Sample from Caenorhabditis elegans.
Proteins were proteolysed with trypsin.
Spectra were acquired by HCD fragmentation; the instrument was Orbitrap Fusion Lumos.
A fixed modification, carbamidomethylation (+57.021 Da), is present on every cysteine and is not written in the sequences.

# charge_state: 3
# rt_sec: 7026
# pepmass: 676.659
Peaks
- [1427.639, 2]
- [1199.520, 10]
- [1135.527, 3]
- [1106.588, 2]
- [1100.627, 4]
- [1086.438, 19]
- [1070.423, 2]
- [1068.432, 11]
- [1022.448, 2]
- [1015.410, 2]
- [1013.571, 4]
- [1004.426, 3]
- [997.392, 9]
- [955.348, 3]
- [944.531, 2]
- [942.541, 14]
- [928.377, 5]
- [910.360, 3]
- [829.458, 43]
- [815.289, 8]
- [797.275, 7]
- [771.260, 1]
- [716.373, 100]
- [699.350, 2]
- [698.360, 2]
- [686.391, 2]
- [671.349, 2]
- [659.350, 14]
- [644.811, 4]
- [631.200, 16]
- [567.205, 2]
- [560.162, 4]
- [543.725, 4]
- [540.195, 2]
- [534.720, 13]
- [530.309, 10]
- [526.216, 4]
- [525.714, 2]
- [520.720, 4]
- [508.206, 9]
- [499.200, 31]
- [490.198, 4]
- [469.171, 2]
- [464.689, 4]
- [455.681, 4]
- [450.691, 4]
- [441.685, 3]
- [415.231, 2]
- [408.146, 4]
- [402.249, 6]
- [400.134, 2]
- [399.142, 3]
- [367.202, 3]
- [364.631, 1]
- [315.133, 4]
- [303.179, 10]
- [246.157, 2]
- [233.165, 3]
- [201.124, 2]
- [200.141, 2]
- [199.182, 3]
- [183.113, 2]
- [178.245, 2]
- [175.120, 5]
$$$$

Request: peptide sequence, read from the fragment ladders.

The neutral mass is 2026.955 Da for the 3+ precursor at m/z 676.659.

y series from the C-terminal end, starting value H2O + H+ (19.018):
y1 175.120: +156.102 = R
y2 246.157: +71.037 = A
y3 303.179: +57.022 = G
y4 402.249: +99.070 = V
y5 530.309: +128.060 = Q
y6 659.350: +129.041 = E
y7 716.373: +57.023 = G
y8 829.458: +113.085 = L/I
y9 942.541: +113.083 = L/I
y10 1013.571: +71.030 = A
What remains between the final y ion and the whole peptide (MH+)? 1014.39 = an unresolved gap

b-ion ladder, read starting at the N-terminus, from a single proton (1.007):
b 400.134: +399.127 = an unresolved gap
b 560.162: +160.028 = C(+57.02)
b 631.200: +71.038 = A
b 815.289: +184.089 = tentatively P + S, order unknown
b 928.377: +113.088 = L/I
b 1015.410: +87.033 = S
b 1086.438: +71.028 = A
b 1199.520: +113.082 = L/I

From these steps alone: {399.127}CA{184.089}LSALLGEQVGAR. L is written for L/I.

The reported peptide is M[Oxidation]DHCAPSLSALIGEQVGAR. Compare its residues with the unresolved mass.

399.127 Da is M[Oxidation]DH, whose residues add up to 399.121.
184.089 Da is PS, whose residues add up to 184.085.
The peptide's calculated mass is 2026.956 Da.

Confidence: 0.99
Interpreted peaks: y1+ (175.12), y2+ (246.16), y3+ (303.18), y4+ (402.25), y5+ (530.31), y6+ (659.35), y7+ (716.37), y8+ (829.46), y8++ (415.23), y9+ (942.54), y10+ (1013.57), b3+ (400.13), b4+ (560.16), b5+ (631.20), b6++ (364.63), b7+ (815.29), b7++ (408.15), b8+ (928.38), b8++ (464.69), b9+ (1015.41), b9++ (508.21), b10+ (1086.44), b10++ (543.73), b11+ (1199.52), y7-H2O+ (698.36), y7-NH3+ (699.35), b5-CH4SO+ (567.21), b7-H2O+ (797.28), b7-H2O++ (399.14), b8-H2O+ (910.36), b8-H2O++ (455.68), b9-H2O+ (997.39), b9-H2O++ (499.20), b10-CH4SO+ (1022.45), b10-H2O+ (1068.43), b10-H2O++ (534.72), b11-CH4SO+ (1135.53), internal SL-H2O (183.11), internal SL (201.12), internal GEQ (315.13)